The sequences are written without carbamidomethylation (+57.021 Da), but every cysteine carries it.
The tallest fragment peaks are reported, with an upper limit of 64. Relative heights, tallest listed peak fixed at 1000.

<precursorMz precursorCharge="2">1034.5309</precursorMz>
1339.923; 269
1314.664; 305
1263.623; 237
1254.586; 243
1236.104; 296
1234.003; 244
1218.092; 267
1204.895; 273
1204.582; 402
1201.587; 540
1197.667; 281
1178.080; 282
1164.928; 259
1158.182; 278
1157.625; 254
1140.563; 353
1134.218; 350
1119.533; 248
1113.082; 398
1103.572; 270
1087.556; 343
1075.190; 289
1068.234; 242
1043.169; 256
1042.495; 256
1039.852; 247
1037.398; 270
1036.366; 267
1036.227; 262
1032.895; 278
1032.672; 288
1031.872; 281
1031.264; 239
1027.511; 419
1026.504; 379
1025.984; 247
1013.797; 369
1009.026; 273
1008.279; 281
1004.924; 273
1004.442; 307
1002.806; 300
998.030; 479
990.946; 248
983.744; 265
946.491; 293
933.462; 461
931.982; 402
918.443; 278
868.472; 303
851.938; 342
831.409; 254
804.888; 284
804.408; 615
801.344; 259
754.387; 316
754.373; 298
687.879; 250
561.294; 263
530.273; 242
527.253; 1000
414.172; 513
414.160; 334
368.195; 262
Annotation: y5 561.294 | y10 1087.556 | y11 1201.587 | y12 1314.664 | b4 414.172 | b5 527.253 | b7 754.387
Top candidate: NNNAIVQLNPLNMALEDGK
Match confidence: probable, 90%
Competing matches: -
Modifications: none
Molecular formula: C87H146N26O30S
Cleavages seen: 6 of 18
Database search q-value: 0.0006
Source protein: Serine/threonine-protein kinase PknD (NEF87_002802, A0ABY6HSM2)
Protein positions: 325-343
Species: Candidatus Lokiarchaeum
Observed mass: 2067.047 Da
Residues the ladder does not order: N1-A4, V6-Q7, P10-A14, L15-K19

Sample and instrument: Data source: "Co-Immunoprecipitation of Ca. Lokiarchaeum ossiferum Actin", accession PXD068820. This sample is of Candidatus Lokiarchaeum ossiferum origin. Peptides were generated by digestion with trypsin. Data were collected on timsTOF HT.